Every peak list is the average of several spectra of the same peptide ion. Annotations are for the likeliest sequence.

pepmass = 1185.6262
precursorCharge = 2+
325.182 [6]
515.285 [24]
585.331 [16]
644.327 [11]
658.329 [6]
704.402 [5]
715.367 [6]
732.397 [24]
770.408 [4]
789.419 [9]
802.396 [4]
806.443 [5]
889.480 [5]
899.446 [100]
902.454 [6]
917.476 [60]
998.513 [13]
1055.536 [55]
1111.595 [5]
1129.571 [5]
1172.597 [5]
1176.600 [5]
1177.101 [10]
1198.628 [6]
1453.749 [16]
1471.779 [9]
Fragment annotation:
515.285	y5
644.327	y6
715.367	y7
802.396	y8
899.446	y9
998.513	y10
1111.595	y11
1198.628	y12
1453.749	y15
1055.536	y21^2
585.331	b5
732.397	b6
789.419	b7
917.476	b8
1172.597	b11
1471.779	b14
704.402	a6
889.480	a8
1176.600	prec-H2O^2
1177.101	prec-NH3^2
325.182	int. PNL
Match: LFPNLFGQPSASLVPSAEPAATR, probability 0.99
Formula: C108H168N28O32; Theoretical neutral mass: 2369.2379 Da; Share of listed intensity explained: 94%; Backbone bonds with an ion: 13 of 22; Order not shown by the fragments: L1-F2, P3-L5, P9-A11, P19-R23

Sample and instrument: Sampled organism(s): Zea mays. Note that fragmentation was by CID.